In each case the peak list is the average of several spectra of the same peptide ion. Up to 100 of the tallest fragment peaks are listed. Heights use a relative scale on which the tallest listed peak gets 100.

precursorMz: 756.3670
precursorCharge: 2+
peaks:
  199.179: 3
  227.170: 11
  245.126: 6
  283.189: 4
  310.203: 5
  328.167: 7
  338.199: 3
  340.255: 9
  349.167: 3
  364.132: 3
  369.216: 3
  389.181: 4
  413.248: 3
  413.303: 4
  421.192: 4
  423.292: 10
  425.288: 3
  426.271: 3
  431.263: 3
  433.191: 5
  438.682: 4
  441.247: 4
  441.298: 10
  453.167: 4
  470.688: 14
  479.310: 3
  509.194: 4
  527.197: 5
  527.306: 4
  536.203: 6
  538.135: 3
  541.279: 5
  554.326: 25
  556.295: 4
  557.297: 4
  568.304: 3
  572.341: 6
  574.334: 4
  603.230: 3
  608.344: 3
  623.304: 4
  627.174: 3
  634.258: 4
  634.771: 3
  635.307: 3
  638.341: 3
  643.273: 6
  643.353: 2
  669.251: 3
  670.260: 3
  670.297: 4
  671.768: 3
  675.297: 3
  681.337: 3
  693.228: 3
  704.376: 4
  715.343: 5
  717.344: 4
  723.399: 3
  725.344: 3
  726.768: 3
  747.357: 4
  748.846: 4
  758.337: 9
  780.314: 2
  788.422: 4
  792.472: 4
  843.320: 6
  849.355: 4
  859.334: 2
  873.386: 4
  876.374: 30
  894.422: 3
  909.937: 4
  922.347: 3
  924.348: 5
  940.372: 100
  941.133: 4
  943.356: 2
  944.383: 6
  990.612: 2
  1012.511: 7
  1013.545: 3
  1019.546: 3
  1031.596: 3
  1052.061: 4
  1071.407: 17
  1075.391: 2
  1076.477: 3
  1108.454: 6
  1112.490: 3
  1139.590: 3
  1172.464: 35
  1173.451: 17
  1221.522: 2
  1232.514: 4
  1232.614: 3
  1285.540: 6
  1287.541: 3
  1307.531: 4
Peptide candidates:
* LILTMPSSMSM(ox)ER, low, 55%
* LILTMPSSM(ox)SMER, low, 45%
The peaks do not settle the modification site.
Annotation (top candidate):
- a2+, 199.179
- b2+, 227.170
- b3+, 340.255
- a4+, 413.303
- b4-H2O+, 423.292
- b4+, 441.298
- y8++, 470.688
- y9-H2O++, 527.197
- y9++, 536.203
- b5-H2O+, 554.326
- b5+, 572.341
- y11-H2O++, 634.258
- y11-NH3++, 634.771
- y11++, 643.273
- y5+, 669.251
- p-H2O++, 747.357
- y7+, 843.320
- y8-CH4SO+, 876.374
- y8-H2O+, 922.347
- y8+, 940.372
- y9+, 1071.407
- y10-CH4SO+, 1108.454
- y10+, 1172.464
- y10+ isotope, 1173.451
- y11+, 1285.540

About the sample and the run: The analysed material came from Zea mays. Fragmentation: CID.